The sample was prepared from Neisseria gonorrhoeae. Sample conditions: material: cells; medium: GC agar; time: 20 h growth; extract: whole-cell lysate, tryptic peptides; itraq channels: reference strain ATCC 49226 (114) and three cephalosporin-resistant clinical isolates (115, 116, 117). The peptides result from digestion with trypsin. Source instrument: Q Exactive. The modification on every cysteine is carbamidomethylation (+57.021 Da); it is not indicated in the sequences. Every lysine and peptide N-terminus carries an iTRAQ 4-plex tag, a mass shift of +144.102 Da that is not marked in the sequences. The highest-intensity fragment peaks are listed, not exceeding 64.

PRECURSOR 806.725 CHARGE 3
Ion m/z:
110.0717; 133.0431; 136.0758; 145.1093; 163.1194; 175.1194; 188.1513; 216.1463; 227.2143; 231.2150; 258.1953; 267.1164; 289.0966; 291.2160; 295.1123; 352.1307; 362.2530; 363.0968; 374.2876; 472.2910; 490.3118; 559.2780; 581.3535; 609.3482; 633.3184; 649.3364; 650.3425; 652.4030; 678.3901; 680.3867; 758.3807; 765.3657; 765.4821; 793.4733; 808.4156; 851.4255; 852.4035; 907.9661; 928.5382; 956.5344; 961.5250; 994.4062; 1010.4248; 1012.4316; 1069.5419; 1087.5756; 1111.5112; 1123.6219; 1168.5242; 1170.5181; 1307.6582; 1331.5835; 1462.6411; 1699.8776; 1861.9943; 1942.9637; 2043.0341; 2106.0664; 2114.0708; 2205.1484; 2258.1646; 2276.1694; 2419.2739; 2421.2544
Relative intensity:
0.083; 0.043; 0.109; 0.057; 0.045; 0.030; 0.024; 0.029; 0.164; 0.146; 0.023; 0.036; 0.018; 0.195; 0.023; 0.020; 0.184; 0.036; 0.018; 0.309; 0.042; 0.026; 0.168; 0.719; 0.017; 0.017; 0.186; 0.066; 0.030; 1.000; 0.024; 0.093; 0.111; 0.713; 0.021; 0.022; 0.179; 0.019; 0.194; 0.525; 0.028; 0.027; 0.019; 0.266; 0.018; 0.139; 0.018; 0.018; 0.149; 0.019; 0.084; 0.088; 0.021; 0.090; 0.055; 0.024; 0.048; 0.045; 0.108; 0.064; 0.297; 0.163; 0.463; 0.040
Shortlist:
- IVDHALYMYGVCSDCQAK: 0.99
Mods: only the fixed ones
Theoretical neutral mass: 2417.1421 Da
Share of listed intensity explained: 71%
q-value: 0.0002
Protein match: Ferric uptake regulation protein (fur, Q51008)
Location: 124-141
Measured neutral mass: 2417.153 Da
Residues whose order the peaks leave open: V2-D3
Ions assigned: [(291.2160, "y1"), (362.2530, "y2"), (490.3118, "y3"), (650.3425, "y4"), (765.3657, "y5"), (852.4035, "y6"), (1012.4316, "y7"), (1111.5112, "y8"), (1168.5242, "y9"), (1331.5835, "y10"), (1462.6411, "y11"), (258.1953, "b1"), (472.2910, "b3"), (609.3482, "b4"), (680.3867, "b5"), (793.4733, "b6"), (956.5344, "b7"), (1087.5756, "b8"), (1307.6582, "b10"), (633.3184, "y4-NH3"), (581.3535, "a4"), (928.5382, "a7"), (267.1164, "internal-YM-CO"), (289.0966, "internal-CQ"), (295.1123, "internal-YM"), (352.1307, "internal-MYG"), (363.0968, "internal-CSD"), (110.0717, "imm. H"), (133.0431, "imm. C(cam)"), (136.0758, "imm. Y"), (145.1093, "whole tag")]